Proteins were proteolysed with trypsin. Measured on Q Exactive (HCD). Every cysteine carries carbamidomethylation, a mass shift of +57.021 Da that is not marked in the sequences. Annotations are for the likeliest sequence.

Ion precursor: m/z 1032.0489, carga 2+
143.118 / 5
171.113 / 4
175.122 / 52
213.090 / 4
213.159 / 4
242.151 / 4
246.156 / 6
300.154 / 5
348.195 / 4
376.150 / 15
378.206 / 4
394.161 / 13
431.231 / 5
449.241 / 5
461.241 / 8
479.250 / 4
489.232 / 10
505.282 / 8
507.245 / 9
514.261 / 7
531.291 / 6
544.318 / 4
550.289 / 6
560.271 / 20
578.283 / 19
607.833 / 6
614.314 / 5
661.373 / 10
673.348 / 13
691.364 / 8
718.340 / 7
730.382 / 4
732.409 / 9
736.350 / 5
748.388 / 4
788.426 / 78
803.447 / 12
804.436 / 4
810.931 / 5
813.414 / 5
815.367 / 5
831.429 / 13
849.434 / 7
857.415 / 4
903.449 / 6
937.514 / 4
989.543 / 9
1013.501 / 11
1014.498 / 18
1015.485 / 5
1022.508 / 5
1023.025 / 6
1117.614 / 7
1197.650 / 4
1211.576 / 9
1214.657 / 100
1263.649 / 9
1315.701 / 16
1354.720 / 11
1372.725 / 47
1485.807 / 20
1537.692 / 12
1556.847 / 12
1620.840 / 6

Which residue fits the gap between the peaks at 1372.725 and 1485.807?
Delta = 113.082; match: leucine or isoleucine (L/I) (residue mass 113.084).

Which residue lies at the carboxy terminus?
Lysine, written K.

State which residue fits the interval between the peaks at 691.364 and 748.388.
The residue matching the gap of 57.024 is glycine (G), residue mass 57.021.

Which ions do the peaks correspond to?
{"143.118": "internal LG-CO", "171.113": "internal LG", "213.090": "b2-H2O", "242.151": "internal ALG", "376.150": "b3-H2O", "394.161": "b3", "449.241": "internal TYLA", "479.250": "a4", "489.232": "b4-H2O", "505.282": "y4", "507.245": "b4", "550.289": "a5", "560.271": "b5-H2O", "578.283": "b5", "607.833": "y13(2+)", "661.373": "y6", "673.348": "b6-H2O", "691.364": "b6", "730.382": "b7-H2O", "732.409": "y7", "748.388": "b7", "803.447": "y8", "831.429": "b8-H2O", "849.434": "b8", "989.543": "y10", "1117.614": "y12", "1214.657": "y13", "1315.701": "y14", "1354.720": "y15-H2O", "1372.725": "y15", "1485.807": "y16", "1556.847": "y17"}

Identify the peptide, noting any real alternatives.
ETYLALGTPGASVAAGVNLMK
Confidence: almost certain

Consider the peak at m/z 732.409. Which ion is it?
The ion y7 gives the peak at m/z 732.409; it corresponds to the last 7 residues (AGVNLMK), charge 1+.